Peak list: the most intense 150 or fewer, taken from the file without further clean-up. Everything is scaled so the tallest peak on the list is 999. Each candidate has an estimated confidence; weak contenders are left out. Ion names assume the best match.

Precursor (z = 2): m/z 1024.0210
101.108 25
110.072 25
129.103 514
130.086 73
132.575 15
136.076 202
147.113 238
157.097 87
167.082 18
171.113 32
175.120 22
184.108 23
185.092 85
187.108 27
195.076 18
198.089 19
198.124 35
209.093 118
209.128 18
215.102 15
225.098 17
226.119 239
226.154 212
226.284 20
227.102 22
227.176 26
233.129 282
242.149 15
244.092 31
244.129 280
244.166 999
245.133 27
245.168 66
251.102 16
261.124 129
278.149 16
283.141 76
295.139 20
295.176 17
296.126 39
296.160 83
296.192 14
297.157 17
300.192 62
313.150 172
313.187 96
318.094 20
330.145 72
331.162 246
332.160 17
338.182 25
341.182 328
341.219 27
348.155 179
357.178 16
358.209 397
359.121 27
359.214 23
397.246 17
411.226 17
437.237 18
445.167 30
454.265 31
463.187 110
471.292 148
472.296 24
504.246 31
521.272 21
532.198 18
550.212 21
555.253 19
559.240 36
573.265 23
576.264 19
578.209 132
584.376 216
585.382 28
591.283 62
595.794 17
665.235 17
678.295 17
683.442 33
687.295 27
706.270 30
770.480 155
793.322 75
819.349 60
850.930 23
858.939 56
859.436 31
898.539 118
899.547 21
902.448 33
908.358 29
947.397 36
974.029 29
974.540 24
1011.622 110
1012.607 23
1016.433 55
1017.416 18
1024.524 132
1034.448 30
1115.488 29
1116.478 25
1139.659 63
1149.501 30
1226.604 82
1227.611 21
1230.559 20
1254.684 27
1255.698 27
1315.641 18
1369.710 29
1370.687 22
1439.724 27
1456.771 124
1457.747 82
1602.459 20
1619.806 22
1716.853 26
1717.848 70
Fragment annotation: 244.166 -> y2; 129.103 -> y1-H2O; 358.209 -> y3; 341.182 -> y3-NH3; 233.129 -> int(PY-CO); 244.129 -> b2; 331.162 -> b3; 226.119 -> b2-H2O; 147.113 -> y1; 584.376 -> y5; 226.154 -> y2-H2O; 136.076 -> immonium Y; 348.155 -> int(SPY); 313.150 -> b3-H2O; 770.480 -> y7; 471.292 -> y4; 578.209 -> int(PYSDD); 261.124 -> int(PY); 1456.771 -> y13; 898.539 -> y8; 1011.622 -> y9; 313.187 -> int(KSP); 157.097 -> int(SP-CO); 185.092 -> int(SP); 793.322 -> b7; 130.086 -> y1-NH3; 330.145 -> int(SPY-H2O); 245.168 -> y2 13C; 1139.659 -> y10; 591.283 -> b5; 300.192 -> int(SVL); 858.939 -> y15++; 683.442 -> y6; 902.448 -> b16++; 454.265 -> y4-NH3; 244.092 -> int(DQ); 859.436 -> y15++ 13C; 1149.501 -> b10; 706.270 -> int(PYSDDQ); 1369.710 -> y12; 908.358 -> b8; 585.382 -> y5 13C; 359.121 -> int(DDQ); 187.108 -> int(SV); 1255.698 -> y11 13C; 341.219 -> int(LLN); 1254.684 -> y11; 245.133 -> b2 13C; 1439.724 -> y13-NH3; 227.176 -> int(LL); 1716.853 -> y15; 101.108 -> immonium K; 472.296 -> y4 13C; 359.214 -> y3 13C; 573.265 -> b5-H2O; 1619.806 -> y14; 227.102 -> b2-NH3; 899.547 -> y8 13C; 318.094 -> int(SDD); 167.082 -> int(SP-H2O); 295.176 -> int(KSP-H2O); 251.102 -> int(YS); 357.178 -> int(DQL); 242.149 -> int(QL)
Best match: DKSPYSDDQLQSVLLNPK, probability 0.99
Molecular formula: C89H143N23O32
Calculated mass: 2046.0269 Da
Precursor error: +0.2 ppm
Bond coverage: 16 of 17
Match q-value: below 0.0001
Protein: Fatty acid synthase subunit alpha (cel-1, V5IMT9)
Residues: 1674-1691
Residues the ladder does not order: D1-K2

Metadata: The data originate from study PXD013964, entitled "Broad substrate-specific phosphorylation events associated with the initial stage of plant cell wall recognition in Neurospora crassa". The sample material stems from Neurospora crassa. Experimental condition: strain: FGSC 2489; genotype: wild type; medium: Vogel's salts, pre-grown on 2% sucrose; treatment: D-galacturonic acid + L-rhamnose; dose: 1 mM each; time: 2 minute. Digest: trypsin. Acquisition was done on Q Exactive.